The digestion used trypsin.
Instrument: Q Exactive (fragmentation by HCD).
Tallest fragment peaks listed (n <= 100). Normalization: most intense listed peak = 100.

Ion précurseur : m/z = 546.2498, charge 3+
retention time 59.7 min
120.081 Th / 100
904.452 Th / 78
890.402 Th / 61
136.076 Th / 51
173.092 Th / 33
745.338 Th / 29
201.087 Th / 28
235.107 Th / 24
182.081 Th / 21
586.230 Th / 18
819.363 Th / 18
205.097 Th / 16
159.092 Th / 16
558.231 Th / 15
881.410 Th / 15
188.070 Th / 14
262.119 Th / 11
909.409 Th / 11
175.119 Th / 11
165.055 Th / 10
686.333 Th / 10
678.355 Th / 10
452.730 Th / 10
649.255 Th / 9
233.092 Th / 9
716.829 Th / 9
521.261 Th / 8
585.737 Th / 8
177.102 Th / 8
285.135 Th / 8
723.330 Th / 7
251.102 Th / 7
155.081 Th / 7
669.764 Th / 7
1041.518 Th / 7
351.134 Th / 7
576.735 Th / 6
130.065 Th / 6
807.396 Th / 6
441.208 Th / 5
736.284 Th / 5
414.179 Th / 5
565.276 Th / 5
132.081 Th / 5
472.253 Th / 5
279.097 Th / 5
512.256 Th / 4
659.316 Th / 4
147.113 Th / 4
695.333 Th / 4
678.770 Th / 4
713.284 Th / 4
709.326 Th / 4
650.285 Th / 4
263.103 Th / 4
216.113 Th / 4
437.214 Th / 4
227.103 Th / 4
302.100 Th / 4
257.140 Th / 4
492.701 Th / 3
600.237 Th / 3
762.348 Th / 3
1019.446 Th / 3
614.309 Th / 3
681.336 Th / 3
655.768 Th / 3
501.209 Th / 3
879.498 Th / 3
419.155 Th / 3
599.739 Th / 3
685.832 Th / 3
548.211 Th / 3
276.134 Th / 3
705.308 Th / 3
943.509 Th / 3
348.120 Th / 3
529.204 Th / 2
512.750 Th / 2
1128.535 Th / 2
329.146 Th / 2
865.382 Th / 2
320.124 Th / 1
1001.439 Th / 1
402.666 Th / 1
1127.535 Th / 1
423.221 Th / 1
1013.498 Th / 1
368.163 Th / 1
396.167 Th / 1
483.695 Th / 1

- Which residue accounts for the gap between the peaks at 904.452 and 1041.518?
  The interval measures 137.066 and matches histidine (H), residue mass 137.059.

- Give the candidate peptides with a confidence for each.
  1. FGDEFHPELQFDR	high

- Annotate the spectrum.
  120.081 [imm. F], 175.119 [y1], 177.102 [a2], 205.097 [b2], 302.100 [int GDE], 320.124 [b3], 396.167 [int EFH-H2O], 414.179 [int EFH], 437.214 [y3], 452.730 [y7++], 512.256 [y8-H2O++], 512.750 [y8-NH3++], 521.261 [y8++], 529.204 [int DEFH], 565.276 [y4], 659.316 [y10++], 678.355 [y5], 716.829 [y11++], 745.338 [y12++], 807.396 [y6], 904.452 [y7], 1041.518 [y8]

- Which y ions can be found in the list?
  y1, y3, y4, y5, y6, y7, y8, y10, y11 and y12.